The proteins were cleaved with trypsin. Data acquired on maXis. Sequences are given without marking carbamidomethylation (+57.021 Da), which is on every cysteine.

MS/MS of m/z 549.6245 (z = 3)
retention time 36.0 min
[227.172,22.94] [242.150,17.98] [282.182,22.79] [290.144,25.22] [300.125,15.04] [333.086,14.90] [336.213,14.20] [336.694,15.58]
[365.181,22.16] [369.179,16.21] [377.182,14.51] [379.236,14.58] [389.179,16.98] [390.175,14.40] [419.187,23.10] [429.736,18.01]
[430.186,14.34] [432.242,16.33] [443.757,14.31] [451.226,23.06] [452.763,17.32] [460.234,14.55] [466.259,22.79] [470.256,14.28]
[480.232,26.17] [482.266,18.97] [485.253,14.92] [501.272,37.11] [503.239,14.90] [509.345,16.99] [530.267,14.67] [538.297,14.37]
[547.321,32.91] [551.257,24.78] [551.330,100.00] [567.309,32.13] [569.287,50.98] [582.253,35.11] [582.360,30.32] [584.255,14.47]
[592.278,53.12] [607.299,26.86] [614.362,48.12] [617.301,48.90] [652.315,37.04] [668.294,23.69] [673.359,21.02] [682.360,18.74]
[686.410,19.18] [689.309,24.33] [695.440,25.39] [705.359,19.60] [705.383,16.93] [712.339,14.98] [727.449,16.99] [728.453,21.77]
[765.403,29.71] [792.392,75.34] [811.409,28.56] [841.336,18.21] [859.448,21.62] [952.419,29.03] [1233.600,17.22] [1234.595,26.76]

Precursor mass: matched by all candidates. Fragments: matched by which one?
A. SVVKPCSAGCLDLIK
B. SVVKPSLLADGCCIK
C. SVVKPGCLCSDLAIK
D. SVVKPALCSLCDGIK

SVVKPALCSLCDGIK, choice D.

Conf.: 0.99
Fragment assignments: 792.392 = y7; 592.278 = y5; 617.301 = y11^2; 582.360 = b6; 952.419 = y8; 695.440 = b7; 705.359 = y6; 1233.600 = y11; 432.242 = y4